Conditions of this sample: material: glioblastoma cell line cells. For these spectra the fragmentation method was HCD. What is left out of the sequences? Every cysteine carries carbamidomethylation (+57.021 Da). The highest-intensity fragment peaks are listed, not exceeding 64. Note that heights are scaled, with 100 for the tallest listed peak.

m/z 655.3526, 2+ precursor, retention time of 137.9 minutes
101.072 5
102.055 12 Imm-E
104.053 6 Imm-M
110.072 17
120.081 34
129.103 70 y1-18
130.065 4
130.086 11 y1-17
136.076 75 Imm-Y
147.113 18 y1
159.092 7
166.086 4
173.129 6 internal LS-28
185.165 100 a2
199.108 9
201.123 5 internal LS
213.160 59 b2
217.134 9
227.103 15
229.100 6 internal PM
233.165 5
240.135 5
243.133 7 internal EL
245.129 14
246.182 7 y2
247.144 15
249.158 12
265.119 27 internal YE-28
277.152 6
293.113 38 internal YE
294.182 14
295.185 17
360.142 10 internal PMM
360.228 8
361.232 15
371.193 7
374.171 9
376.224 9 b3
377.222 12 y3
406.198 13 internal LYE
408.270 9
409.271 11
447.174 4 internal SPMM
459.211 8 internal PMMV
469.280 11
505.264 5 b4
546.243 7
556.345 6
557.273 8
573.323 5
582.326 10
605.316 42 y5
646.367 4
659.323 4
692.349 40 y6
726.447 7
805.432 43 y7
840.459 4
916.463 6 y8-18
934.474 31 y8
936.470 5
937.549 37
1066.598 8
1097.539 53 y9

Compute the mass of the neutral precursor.
1308.691 Da; that is (m/z − 1.00728) times 2.

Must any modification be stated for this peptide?
No, nothing to report.

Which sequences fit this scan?
#1 VLYELSPMMVK (almost certain, 99%)

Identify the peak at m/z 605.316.
m/z 605.316 is identified as y5, representing the last 5 residues (PMMVK), charge 1+.

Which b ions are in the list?
b2, b3 and b4.